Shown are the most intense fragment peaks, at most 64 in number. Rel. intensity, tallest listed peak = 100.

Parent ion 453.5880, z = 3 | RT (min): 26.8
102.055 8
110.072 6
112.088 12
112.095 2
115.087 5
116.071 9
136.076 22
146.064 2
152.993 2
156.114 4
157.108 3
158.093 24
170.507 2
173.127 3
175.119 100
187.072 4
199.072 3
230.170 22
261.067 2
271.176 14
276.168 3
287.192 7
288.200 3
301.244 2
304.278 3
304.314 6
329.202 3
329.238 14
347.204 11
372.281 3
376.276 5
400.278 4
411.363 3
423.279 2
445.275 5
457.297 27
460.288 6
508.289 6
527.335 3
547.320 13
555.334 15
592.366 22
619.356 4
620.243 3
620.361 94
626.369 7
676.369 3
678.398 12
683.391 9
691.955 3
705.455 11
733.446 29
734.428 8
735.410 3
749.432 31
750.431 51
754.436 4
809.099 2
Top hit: (tmt)-VPEAGESLATR
Confidence in the match: 0.99
Alternative assignments: n/a
Modifications: a TMT 6/10/11-plex tag on the N-terminus; Chemical formula: C55[13C]4H100N15[15N]O20; Calculated mass: 1357.7404 Da; Observed mass: 1357.742 Da; Residues whose order the peaks leave open: P2-E3
Peak labels: 102.055 [E immonium], 112.088 [R-NH3 immonium], 157.108 [y_1-H2O], 158.093 [y_1-NH3], 175.119 [y_1], 230.170 [tag ion], 276.168 [y_2], 301.244 [a_1], 329.238 [b_1], 347.204 [y_3], 460.288 [y_4], 527.335 [a_3], 547.320 [y_5], 555.334 [b_3], 626.369 [b_4], 676.369 [y_6], 683.391 [b_5]

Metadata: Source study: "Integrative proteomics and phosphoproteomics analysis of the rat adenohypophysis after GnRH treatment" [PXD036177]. This one is from Rattus norvegicus. Sample conditions: material: adenohypophysis; multiplexed conditions: negative control and GnRH (gonadorelin) treated. Enzyme used for proteolysis: trypsin. Recorded with HCD fragmentation (instrument: Q Exactive HF).